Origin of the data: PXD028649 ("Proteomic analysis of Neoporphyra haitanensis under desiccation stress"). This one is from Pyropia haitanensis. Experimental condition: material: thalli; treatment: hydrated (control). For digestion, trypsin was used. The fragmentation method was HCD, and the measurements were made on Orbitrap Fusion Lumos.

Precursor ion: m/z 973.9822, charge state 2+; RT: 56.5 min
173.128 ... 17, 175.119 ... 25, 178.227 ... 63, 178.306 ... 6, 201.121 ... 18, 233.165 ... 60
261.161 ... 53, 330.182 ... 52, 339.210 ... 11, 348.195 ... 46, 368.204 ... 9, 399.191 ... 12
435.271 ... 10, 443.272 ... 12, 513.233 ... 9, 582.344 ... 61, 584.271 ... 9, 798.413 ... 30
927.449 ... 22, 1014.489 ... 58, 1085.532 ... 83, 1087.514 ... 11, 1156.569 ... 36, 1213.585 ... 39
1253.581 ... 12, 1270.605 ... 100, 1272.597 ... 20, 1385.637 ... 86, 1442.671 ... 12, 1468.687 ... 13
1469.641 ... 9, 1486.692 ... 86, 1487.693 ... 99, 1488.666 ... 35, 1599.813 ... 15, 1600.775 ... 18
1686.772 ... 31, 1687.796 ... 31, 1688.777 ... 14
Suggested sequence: FLSLTDGGAASETDFFIR 99%
Mods: none; Chemical formula: C88H131N21O29; Explained intensity: 77%; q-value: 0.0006; Stretches of unproven order: F1-L2, T13-D14, F16-I17
Assigned peaks:
* 1270.61 = y12
* 1487.69 = y14 13C
* 1486.69 = y14
* 1385.64 = y13
* 1085.53 = y9
* 582.34 = y4
* 233.17 = a2
* 1014.49 = y8
* 261.16 = b2
* 330.18 = b3-H2O
* 348.20 = b3
* 1213.59 = y11
* 1156.57 = y10
* 1686.77 = y16
* 798.41 = y6
* 175.12 = y1
* 927.45 = y7
* 1468.69 = y14-H2O
* 443.27 = b4-H2O
* 1253.58 = y12-NH3
* 435.27 = y3
* 1469.64 = y14-NH3